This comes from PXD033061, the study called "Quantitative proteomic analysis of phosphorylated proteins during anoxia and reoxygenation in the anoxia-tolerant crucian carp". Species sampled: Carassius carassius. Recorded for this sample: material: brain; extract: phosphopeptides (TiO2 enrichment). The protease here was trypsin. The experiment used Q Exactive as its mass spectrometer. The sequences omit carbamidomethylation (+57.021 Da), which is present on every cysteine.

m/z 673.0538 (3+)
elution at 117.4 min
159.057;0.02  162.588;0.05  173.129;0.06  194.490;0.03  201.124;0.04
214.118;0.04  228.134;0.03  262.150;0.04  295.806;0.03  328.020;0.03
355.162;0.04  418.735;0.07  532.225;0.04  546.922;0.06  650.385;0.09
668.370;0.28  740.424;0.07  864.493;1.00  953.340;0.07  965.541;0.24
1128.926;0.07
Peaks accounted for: 668.370 is y6, 864.493 is y8, 965.541 is y9, 740.424 is b8, 173.129 is int VT-CO, 201.124 is int VT, 214.118 is int VN
ID: QTAGIIGVVNVTPVPGELPR - 60%
Measured neutral mass: 2016.140 Da